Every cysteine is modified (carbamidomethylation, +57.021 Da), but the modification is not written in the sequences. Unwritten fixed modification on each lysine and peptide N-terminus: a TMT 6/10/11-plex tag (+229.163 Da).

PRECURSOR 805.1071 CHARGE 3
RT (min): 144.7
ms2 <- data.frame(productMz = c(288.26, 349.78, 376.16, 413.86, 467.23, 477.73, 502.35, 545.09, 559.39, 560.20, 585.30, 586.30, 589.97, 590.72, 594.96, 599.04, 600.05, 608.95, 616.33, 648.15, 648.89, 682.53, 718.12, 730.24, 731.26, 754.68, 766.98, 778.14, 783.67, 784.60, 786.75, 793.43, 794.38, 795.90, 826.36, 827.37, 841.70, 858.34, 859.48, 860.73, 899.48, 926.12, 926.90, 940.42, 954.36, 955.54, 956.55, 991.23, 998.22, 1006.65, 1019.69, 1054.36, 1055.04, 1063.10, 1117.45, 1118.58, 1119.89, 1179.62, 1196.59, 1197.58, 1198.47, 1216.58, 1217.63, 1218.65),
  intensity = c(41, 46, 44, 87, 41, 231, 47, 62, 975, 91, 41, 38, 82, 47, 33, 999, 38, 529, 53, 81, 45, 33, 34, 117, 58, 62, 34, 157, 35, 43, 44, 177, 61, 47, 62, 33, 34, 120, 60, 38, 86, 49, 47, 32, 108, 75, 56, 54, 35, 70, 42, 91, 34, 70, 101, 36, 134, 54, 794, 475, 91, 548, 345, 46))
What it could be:
#1 EPELQQYVPQLQN[Deamidated]NTILR, leaning
#2 EPELQQYVPQLQ[Deamidated]NNTILR, doubtful
#3 EPELQQYVPQLQNNTILR as its M+1 isotope, doubtful
Species: Homo sapiens; Observed mass: 2412.299 Da
Annotated peaks for the first candidate: y10^2 (599.04) | b7^2 (559.39) | b8 (1216.58) | b8^2 (608.95) | b8+i (1217.63) | b6^2 or y8-H2O^2 (477.73) | b11^2 (778.14) | b17^2 (1119.89) | y14^2 (858.34) | y12^2 (730.24) | b6 (954.36) | b7 (1117.45) | b16-H2O^2 (1054.36) | b5^2 (413.86) | b13^2 (899.48) | b6+i (955.54) | b5 (826.36) | y5 (616.33) | y4 (502.35) | y2 (288.26) | b3 (585.30) | b7+i (1118.58) | b5+i (827.37)

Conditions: The sample material stems from Homo sapiens. For digestion, trypsin was used. MS2 spectra: CID, acquired on Orbitrap Fusion. Fragment m/z values are accurate only to about 0.5.